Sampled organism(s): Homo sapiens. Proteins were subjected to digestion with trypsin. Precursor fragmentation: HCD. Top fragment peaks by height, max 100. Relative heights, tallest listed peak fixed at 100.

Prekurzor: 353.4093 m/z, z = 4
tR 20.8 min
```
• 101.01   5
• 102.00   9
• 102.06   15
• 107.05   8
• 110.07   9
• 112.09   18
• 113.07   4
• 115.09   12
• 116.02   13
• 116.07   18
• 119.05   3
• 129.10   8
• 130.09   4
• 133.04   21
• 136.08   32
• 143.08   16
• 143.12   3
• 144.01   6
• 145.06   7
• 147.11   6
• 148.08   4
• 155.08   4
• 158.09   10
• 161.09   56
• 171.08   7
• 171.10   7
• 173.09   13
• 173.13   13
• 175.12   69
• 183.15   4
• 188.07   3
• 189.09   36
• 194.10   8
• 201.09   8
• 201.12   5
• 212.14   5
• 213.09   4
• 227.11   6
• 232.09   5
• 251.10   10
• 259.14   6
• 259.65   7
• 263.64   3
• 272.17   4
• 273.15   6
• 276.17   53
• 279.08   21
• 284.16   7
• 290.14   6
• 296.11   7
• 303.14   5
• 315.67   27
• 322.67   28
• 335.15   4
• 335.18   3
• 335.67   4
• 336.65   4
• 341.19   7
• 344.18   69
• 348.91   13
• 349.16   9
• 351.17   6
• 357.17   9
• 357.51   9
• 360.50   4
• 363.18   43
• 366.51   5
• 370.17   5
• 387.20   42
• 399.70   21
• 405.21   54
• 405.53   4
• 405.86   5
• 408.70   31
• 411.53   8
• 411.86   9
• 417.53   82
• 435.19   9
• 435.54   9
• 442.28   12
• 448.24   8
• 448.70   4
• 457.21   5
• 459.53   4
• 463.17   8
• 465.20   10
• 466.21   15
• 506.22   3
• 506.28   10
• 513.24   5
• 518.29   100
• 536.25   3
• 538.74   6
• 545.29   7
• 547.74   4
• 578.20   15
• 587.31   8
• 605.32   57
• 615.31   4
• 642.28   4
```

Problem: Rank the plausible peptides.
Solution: C[Carbamidomethyl]YRDEGSRPDR
P(correct): 99%

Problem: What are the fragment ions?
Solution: 102.06: imm(E); 112.09: imm(R-NH3); 133.04: a1; 136.08: imm(Y); 158.09: y1-NH3; 175.12: y1; 194.10: y3^2+; 232.09: b3-NH3^2+; 263.64: y4-NH3^2+; 290.14: y2; 296.11: a2; 315.67: y5^2+; 335.18: y6-H2O^2+; 341.19: int. SRP; 344.18: y6^2+; 348.91: p-H2O^4+; 349.16: p-NH3^4+; 363.18: y9^3+; 370.17: y3-NH3; 387.20: y3; 399.70: y7-H2O^2+; 408.70: y7^2+; 417.53: y10^3+; 457.21: y8-H2O^2+; 463.17: b3-NH3; 466.21: y8^2+; 578.20: b4-NH3

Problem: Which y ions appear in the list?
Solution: y1, y2, y3, y5, y6, y7, y8, y9 and y10.

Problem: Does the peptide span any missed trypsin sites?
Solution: Yes; the enzyme missed 1, after R3.